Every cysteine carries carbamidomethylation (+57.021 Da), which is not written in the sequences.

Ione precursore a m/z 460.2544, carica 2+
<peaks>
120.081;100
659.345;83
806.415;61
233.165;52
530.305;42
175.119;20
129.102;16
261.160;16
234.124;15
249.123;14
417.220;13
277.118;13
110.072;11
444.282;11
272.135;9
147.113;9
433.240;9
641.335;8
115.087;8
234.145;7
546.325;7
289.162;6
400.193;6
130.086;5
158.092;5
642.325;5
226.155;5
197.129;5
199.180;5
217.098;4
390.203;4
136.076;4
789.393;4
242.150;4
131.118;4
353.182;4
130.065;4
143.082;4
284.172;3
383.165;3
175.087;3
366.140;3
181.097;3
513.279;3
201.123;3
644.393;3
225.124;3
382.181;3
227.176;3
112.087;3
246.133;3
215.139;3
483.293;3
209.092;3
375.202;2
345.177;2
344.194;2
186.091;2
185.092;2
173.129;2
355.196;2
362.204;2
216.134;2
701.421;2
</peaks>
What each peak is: y1 (175.119) | y2 (289.162) | y3 (417.220) | y4 (530.305) | y5 (659.345) | y6 (806.415) | b2 (261.160) | b3 (390.203) | y1-NH3 (158.092) | y2-NH3 (272.135) | y3-NH3 (400.193) | y4-NH3 (513.279) | y5-H2O (641.335) | y5-NH3 (642.325) | y6-NH3 (789.393) | a2 (233.165) | a3 (362.204) | internal LQ (242.150) | internal FE-CO (249.123) | internal FE (277.118) | R-NH3 immonium (112.087) | F immonium (120.081)
First choice: IFELQNR (0.99)
Elemental formula: C41H66N12O12
Calculated monoisotopic mass: 918.4923 Da
Intensity explained: 71%
Backbone bonds with an ion: 6 of 6
Order taken from the database: none

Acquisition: Species in the dataset: Spodoptera frugiperda and Trichoplusia ni. Sample conditions: strain: Sf21; material: cells; extract: tryptic peptides, high pH reversed-phase prefractionated; method: MaxQuant Andromeda peak list, HCD FTMS. Proteolysis: trypsin. Processing: isotope clusters collapsed and converted to charge 1; other peaks left as measured.